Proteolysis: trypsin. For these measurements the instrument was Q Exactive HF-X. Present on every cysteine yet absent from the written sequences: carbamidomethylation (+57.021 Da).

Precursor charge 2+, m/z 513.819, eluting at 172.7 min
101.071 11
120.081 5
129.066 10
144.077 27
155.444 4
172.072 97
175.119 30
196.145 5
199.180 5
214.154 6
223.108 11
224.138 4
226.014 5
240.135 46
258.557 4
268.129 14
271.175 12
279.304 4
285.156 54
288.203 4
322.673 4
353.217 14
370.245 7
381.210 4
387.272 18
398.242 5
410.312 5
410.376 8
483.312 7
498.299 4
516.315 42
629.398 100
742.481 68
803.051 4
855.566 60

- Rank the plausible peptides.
  [Carbamyl]-QIIIDILR (85%)

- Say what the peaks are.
  imm(Q) (101.071); a1 (144.077); b1 (172.072); y1 (175.119); b2-NH3 (268.129); y2-NH3 (271.175); b2 (285.156); y2 (288.203); a3 (370.245); b3-NH3 (381.210); b3 (398.242); y4-H2O (498.299); y4 (516.315); y5 (629.398); y6 (742.481); y7 (855.566)